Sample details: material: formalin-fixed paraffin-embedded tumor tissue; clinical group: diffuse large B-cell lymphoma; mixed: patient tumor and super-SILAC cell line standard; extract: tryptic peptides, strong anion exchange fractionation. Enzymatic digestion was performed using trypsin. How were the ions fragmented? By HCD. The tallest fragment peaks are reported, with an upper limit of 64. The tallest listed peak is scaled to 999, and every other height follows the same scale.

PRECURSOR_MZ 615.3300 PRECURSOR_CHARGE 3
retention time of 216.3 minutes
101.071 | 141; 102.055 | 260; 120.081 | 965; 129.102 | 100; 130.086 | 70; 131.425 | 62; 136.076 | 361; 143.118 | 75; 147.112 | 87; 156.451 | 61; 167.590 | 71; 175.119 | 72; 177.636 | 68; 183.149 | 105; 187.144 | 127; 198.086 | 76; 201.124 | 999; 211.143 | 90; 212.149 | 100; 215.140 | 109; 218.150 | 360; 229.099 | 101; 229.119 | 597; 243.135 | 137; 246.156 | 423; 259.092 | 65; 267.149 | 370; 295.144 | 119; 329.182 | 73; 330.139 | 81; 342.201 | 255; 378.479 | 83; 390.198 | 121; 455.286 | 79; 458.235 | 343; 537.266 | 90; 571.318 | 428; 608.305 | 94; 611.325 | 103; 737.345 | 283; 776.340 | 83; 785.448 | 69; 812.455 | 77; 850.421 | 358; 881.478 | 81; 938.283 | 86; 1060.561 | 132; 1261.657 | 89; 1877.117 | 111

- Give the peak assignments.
  147.112 is y1 +K, 218.150 is y2 +A, 390.198 is y4 +GN(deam), 537.266 is y5 +F, 608.305 is y6 +A, 737.345 is y7 +E, 850.421 is y8 +L, 1060.561 is y10 +PL, 1261.657 is y12 +SN, 229.119 is b2 +DI, 342.201 is b3 +I, 455.286 is b4 +L, 881.478 is b8, 129.102 is y1-H2O, 130.086 is y1-NH3, 201.124 is a2, 183.149 is internal-PL-CO, 211.143 is internal-PL, 215.140 is internal-LE-CO, 243.135 is internal-LE, 329.182 is internal-LQS, 330.139 is internal-QSN, 101.071 is imm Q, 102.055 is imm E, 120.081 is imm F

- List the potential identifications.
  DIILQSNPLLEAFGN(deam)AK
Confidence in the match: 99%
Lower-ranked matches: nothing close

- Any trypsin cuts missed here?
  No, none.

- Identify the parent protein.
  Unconventional myosin-If (MYO1F, O00160), residues 142 to 158 (other genes whose proteins hold it: 1).